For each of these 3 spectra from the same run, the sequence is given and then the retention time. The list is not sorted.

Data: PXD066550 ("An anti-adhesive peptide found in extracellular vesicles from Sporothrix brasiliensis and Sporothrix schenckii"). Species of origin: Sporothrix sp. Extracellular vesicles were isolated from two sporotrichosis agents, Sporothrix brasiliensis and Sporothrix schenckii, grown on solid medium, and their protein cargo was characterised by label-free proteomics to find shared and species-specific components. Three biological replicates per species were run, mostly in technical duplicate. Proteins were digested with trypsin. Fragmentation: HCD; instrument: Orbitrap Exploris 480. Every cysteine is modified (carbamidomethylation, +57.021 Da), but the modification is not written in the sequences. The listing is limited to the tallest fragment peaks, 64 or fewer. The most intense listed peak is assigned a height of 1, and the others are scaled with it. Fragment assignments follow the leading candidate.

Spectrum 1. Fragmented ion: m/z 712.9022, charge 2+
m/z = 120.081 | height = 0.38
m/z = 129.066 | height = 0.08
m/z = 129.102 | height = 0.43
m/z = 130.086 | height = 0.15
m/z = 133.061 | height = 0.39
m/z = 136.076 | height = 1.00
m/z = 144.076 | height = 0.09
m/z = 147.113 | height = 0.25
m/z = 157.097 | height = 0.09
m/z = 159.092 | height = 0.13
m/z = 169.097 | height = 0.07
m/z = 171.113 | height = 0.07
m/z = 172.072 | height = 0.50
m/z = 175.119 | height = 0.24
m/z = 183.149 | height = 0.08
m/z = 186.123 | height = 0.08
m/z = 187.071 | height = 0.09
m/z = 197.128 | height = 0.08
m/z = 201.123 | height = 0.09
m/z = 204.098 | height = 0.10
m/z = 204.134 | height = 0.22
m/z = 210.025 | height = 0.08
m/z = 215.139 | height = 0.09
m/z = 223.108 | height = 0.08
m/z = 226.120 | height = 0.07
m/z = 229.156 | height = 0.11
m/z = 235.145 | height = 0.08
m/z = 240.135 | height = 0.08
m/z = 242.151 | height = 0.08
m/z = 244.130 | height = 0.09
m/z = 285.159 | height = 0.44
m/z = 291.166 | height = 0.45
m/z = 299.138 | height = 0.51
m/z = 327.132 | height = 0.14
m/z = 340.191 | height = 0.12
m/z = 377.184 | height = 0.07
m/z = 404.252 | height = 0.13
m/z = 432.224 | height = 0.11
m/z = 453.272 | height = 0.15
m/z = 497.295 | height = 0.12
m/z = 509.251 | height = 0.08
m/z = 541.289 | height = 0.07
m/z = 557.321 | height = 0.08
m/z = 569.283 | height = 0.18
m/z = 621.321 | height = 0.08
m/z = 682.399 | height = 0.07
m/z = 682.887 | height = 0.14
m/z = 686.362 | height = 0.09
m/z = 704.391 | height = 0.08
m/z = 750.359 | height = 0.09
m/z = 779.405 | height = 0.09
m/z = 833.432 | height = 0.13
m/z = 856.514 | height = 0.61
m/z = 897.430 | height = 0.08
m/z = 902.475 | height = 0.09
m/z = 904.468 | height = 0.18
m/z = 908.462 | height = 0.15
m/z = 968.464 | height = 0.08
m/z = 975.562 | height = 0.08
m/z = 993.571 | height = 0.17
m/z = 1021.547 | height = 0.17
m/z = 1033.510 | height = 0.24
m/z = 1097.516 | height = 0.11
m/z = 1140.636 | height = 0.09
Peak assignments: 856.514 is y_8, 172.072 is b_1, 291.166 is y_3, 285.159 is b_2, 129.102 is y_1-H2O, 120.081 is Imm-F, 147.113 is y_1, 204.134 is y_2, 569.283 is b_4, 993.571 is y_9, 1021.547 is b_8, 453.272 is int PELL, 130.086 is y_1-NH3, 908.462 is b_7, 404.252 is y_4, 497.295 is y_9++, 432.224 is b_3, 201.123 is int IS, 144.076 is a_1, 1140.636 is y_10, 186.123 is y_2-H2O, 975.562 is y_9-H2O, 704.391 is parent-NH3++, 541.289 is a_4
Peptide: [Carbamyl]-QLFHPELLISGK [90%]
Elution time: 91.3 minutes

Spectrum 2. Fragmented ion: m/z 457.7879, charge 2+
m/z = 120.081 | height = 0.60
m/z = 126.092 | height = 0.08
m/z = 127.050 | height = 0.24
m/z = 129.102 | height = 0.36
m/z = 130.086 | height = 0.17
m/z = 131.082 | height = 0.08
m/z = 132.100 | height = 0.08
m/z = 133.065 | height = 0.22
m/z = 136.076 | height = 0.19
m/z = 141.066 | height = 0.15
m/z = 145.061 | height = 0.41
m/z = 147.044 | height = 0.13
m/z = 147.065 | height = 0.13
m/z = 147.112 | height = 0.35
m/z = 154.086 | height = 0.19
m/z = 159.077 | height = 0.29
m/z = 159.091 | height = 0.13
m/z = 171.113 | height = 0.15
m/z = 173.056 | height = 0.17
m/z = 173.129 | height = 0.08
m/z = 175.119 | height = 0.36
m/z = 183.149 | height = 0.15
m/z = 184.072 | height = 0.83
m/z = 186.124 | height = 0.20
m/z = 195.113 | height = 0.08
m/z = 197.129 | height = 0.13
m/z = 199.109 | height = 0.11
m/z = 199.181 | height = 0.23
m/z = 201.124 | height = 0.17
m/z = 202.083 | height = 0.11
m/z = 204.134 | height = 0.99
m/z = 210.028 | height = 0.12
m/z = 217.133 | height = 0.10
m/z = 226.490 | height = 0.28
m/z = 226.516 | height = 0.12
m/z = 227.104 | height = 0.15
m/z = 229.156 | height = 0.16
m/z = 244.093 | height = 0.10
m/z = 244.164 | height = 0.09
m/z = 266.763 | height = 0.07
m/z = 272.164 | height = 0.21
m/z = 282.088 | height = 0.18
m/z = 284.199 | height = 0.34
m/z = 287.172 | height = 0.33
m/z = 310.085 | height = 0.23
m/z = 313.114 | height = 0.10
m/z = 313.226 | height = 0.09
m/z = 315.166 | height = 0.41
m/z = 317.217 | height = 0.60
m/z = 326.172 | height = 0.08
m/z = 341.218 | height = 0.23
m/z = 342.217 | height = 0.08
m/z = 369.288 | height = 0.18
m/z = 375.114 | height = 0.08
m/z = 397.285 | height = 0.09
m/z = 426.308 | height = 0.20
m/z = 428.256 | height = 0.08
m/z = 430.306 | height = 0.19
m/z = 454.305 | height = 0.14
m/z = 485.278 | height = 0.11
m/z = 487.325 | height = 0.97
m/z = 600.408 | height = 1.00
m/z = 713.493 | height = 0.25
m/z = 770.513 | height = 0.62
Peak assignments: 600.408 is y_6, 204.134 is y_2, 487.325 is y_5, 184.072 is b_2-H2O, 770.513 is y_8, 317.217 is y_3, 315.166 is b_3, 145.061 is b_1, 129.102 is y_1-H2O, 147.112 is y_1, 284.199 is int GLL, 287.172 is a_3, 713.493 is y_7, 341.218 is int GLLG, 186.124 is y_2-H2O, 430.306 is y_4, 130.086 is y_1-NH3, 171.113 is int GL, 202.083 is b_2, 485.278 is b_5, 244.164 is y_5++, 428.256 is b_4
Peptide: [Carbamyl]-TGLLGLIGK [90%]
Elution time: 93.0 minutes

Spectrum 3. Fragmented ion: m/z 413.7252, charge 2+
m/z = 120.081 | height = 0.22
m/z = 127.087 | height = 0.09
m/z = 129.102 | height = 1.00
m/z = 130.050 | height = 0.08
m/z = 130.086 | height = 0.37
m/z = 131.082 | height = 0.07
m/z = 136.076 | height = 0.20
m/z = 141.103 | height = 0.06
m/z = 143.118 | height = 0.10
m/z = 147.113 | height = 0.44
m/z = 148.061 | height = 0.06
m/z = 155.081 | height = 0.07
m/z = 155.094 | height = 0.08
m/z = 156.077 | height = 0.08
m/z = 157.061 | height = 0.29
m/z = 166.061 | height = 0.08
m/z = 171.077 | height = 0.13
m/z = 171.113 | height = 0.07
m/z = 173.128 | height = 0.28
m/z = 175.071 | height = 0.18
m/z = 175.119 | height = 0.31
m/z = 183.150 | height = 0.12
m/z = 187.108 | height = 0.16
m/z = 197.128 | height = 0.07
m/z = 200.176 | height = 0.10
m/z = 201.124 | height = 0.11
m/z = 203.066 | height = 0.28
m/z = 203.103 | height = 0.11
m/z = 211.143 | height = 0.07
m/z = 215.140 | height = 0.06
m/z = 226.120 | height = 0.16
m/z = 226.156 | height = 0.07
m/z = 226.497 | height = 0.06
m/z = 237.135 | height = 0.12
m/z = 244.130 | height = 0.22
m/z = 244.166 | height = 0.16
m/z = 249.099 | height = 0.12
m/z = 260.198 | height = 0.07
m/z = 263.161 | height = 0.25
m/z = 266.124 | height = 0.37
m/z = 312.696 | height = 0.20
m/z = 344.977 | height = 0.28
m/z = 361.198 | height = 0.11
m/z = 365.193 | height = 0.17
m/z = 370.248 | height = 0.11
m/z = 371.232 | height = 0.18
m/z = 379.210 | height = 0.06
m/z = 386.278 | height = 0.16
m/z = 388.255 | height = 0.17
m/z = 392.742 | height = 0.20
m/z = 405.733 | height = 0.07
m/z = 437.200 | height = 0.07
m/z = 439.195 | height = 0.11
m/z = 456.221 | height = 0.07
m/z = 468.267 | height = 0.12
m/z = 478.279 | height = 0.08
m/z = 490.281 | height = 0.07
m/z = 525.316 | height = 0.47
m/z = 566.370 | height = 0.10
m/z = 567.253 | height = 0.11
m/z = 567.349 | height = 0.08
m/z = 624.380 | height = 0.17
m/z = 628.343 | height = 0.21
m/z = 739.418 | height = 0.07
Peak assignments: 129.102 is y_1-H2O, 525.316 is y_4, 147.113 is y_1, 130.086 is y_1-NH3, 203.066 is b_2, 263.161 is y_4++, 312.696 is y_5++, 371.232 is y_3-NH3, 175.071 is a_2, 624.380 is y_5, 388.255 is y_3, 365.193 is int VHQ, 567.253 is b_5, 439.195 is b_4, 370.248 is y_3-H2O, 478.279 is int VHQL, 260.198 is y_2, 739.418 is y_6, 379.210 is int HQL
Peptide: SDVHQLK [99%]
Elution time: 23.4 minutes